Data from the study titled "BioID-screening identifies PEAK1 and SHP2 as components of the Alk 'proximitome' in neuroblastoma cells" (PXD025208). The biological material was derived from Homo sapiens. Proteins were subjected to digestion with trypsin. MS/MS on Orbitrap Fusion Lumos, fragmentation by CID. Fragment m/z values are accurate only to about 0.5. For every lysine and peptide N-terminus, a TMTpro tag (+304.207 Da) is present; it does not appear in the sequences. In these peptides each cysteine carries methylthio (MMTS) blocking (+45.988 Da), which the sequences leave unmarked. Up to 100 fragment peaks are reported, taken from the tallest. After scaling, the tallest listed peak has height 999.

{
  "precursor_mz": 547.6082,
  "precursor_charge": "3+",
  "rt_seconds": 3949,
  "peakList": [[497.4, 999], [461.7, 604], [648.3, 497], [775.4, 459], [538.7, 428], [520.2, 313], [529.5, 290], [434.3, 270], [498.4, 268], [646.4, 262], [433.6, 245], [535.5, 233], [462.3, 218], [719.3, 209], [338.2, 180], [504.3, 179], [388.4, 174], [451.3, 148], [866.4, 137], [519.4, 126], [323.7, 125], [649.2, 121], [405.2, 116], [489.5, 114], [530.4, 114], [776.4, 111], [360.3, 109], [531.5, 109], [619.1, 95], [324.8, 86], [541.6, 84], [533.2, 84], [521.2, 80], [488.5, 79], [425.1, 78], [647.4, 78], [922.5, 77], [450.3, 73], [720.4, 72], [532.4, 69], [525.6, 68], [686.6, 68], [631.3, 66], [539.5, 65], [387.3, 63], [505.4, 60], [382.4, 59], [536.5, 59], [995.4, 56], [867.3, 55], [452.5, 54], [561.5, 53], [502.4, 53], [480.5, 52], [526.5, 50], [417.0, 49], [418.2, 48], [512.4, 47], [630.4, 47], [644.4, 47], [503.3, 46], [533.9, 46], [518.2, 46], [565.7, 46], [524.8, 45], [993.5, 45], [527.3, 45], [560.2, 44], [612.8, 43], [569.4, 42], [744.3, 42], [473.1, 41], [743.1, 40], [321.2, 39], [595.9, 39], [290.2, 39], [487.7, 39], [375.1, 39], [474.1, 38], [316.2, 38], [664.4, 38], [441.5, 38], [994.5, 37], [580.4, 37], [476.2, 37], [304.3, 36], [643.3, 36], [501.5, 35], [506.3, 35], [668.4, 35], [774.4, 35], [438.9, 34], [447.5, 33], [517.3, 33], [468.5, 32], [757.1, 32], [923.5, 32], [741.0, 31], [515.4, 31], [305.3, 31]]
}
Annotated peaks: y2 = 290.2 | y6^2 = 360.3 | b4^2 = 388.4 | y3 = 405.2 | y7^2 = 433.6 | b1 = 434.3 | b5^2 = 461.7 | b6^2 = 497.4 | a2 = 519.4 | y4 = 520.2 | y4 iso1 = 521.2 | precursor-H2O^3 = 541.6 | b8^2 = 619.1 | b3 = 646.4 | b3 iso1 = 647.4 | y5 = 648.3 | y5 iso1 = 649.2 | y6 = 719.3 | y6 iso1 = 720.4 | b4 = 775.4 | b4 iso1 = 776.4 | y7 = 866.4 | y7 iso1 = 867.3 | b5 = 922.5 | b5 iso1 = 923.5 | b6 = 993.5 | y8 = 995.4
Proposed peptides:
1. ELVEFAQDDDR	99%
Chemical formula: C64[13C]7H110N16[15N]2O26
Matched intensity: 51%
Bonds covered: 8 of 10
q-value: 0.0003
Protein's organism: Homo sapiens
Observed mass: 1639.803 Da